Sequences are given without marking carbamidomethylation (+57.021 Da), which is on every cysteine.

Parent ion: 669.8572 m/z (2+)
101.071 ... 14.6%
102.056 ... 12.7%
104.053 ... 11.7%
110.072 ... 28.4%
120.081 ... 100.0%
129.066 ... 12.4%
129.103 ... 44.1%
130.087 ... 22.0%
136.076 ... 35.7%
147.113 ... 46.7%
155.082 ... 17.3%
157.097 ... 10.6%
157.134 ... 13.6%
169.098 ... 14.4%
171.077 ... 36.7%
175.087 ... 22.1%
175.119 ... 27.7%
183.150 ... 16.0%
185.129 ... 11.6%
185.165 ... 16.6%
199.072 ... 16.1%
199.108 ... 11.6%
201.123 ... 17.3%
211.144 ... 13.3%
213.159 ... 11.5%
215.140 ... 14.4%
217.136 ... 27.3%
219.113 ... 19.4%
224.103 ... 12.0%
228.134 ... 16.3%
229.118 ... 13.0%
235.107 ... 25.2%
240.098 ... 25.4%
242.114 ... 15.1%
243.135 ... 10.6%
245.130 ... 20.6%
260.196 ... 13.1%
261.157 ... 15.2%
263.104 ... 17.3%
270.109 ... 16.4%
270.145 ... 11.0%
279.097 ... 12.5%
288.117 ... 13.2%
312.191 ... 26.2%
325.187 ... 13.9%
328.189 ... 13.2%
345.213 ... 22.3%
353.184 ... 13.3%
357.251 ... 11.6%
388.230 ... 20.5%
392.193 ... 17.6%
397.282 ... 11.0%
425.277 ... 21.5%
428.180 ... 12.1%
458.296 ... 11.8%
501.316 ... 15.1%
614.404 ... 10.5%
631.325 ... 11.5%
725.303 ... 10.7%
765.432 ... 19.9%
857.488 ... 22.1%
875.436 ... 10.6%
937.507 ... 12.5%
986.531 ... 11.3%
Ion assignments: 101.071 -> immonium Q, 102.056 -> immonium E, 175.119 -> y1+, 240.098 -> b2+, 325.187 -> a3+, 353.184 -> b3+, 388.230 -> y3+, 501.316 -> y4+, 614.404 -> y5+, 725.303 -> b6+, 857.488 -> y7+, 986.531 -> y8+
Top hit: [-17.0265]-QQLENELLNVR 0.90
PTMs: cyclisation to pyroglutamate on the N-terminus | Formula: C57H95N17O20 | Share of listed intensity explained: 16% | Cleavages seen: 7 of 10 | Observed mass: 1337.700 Da | Order not shown by the fragments: Q1-Q2, N5-E6, N9-V10

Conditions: The study covers Caenorhabditis elegans and Homo sapiens. Digestion enzyme: trypsin. Instrument: Q Exactive HF (fragmentation by HCD).